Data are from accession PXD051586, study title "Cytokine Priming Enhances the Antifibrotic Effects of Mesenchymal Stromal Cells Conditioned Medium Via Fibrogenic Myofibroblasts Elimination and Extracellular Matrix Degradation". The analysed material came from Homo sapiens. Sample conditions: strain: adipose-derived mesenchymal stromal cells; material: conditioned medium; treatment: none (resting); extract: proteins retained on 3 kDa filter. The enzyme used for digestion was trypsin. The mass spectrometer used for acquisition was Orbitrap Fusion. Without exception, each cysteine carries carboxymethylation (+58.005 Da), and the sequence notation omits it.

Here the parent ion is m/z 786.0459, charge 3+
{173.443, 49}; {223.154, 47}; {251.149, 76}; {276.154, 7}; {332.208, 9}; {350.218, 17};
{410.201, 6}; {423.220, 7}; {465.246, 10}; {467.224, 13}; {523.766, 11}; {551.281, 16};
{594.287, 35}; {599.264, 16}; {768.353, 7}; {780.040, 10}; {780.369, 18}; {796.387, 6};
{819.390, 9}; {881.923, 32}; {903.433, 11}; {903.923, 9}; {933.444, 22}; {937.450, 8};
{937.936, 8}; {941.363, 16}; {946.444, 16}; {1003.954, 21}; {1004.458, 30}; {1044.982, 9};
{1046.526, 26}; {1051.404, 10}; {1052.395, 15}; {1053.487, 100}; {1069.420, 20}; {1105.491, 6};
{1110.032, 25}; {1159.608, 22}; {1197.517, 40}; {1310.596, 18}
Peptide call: HLVDEPQNLIKQNCDQFEK
Certainty: 0.99
Formula: C101H158N28O35S; Theoretical neutral mass: 2355.1165 Da; Precursor error: -0.3 ppm; Intensity explained: 91%; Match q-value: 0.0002; Protein: Albumin (ALB, P02769); Protein's organism: Bos taurus; Order not shown by the fragments: P6-Q7, N13-D15
Peaks accounted for:
223.154	a2
251.149	b2
276.154	y2
332.208	b3-18
350.218	b3
410.201	b7^2
423.220	y3
465.246	b4
467.224	b8^2
523.766	b9^2
551.281	y4
594.287	b5
599.264	y9^2
780.040	p-18^3
780.369	p-17^3
819.390	b7
881.923	y14^2
903.433	b15^2
933.444	b8
937.450	y15-18^2
937.936	y15-17^2
941.363	y7
946.444	y15^2
1003.954	y16^2
1004.458	y16^2+i
1044.982	y17-17^2
1046.526	b9
1051.404	y8-18
1052.395	y8-17
1053.487	y17^2
1069.420	y8
1105.491	b18^2
1110.032	y18^2
1159.608	b10
1197.517	y9
1310.596	y10